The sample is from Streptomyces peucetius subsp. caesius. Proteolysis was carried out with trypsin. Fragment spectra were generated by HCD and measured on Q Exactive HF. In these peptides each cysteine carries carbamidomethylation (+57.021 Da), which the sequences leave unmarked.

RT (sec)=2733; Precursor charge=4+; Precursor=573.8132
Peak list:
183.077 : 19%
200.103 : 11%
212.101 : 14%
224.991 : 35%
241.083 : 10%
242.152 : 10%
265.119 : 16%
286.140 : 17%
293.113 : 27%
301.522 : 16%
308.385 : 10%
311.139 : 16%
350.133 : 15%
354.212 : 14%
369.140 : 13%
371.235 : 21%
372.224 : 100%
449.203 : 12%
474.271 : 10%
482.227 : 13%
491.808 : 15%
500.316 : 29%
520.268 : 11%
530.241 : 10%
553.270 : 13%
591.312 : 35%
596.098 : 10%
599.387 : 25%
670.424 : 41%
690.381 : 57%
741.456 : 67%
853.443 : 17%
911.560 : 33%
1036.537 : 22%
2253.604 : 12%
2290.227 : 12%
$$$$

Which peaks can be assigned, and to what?
200.103	int(AQ)
242.152	y5-NH3 2+
265.119	int(YE-CO)
286.140	int(DAV)
293.113	int(YE)
350.133	int(YDA)
354.212	y4-H2O
371.235	y8 2+
372.224	y4
449.203	int(YDAV)
491.808	y11 2+
500.316	y5
591.312	b5
599.387	y6
670.424	y7
690.381	b6
741.456	y8
853.443	b7
911.560	y10

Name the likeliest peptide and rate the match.
KIYDAVYEAQEAGIAAVKPGAK [confident]

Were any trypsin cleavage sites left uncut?
missed=1; after K1.

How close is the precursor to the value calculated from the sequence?
Theoretical m/z 573.8113; mass error +3.3 ppm.

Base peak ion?
What appears at m/z 372.224 is y4, namely the last 4 residues (PGAK), charge 1+.

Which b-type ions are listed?
b5, b6 and b7.